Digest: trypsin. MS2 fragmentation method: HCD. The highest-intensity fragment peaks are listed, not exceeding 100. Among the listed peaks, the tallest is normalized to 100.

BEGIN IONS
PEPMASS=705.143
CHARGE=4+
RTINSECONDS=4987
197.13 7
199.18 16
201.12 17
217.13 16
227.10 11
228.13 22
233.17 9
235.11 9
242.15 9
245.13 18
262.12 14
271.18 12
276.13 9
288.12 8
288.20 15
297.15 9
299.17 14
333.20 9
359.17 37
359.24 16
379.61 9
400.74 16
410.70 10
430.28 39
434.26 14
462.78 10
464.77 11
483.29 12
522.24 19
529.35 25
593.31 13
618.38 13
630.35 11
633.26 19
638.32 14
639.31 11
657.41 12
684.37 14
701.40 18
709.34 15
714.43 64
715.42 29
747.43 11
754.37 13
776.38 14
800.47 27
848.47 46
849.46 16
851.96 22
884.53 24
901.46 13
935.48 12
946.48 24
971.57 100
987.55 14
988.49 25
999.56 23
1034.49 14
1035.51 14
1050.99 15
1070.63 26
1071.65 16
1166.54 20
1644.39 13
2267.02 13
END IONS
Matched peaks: 199.18 [a2], 217.13 [PF-CO internal], 228.13 [VQ internal], 242.15 [LQ internal], 245.13 [PF internal], 262.12 [FN internal], 271.18 [y2-NH3], 276.13 [QF internal], 288.20 [y2], 299.17 [AVQ internal], 359.17 [PFN internal], 359.24 [y3], 430.28 [y4], 434.26 [y9-NH3^2], 483.29 [b4], 522.24 [PFNY internal], 529.35 [y5], 630.35 [b5], 657.41 [y6], 684.37 [b6-NH3], 701.40 [b6], 714.43 [y7], 800.47 [b7], 851.96 [y16-NH3^2], 884.53 [y9], 971.57 [y10], 999.56 [b9], 1070.63 [y11]
Putative peptide: ILQQFAVQAVQPFNYVSGLGQVAALR (99%)
Mods: none; Chemical formula: C130H205N35O35; Bond coverage: 14 of 25; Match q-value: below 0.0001; Order not fixed by the main ion series: I1-Q4, Q8-A9, V10-Y15, G18-L19, L25-R26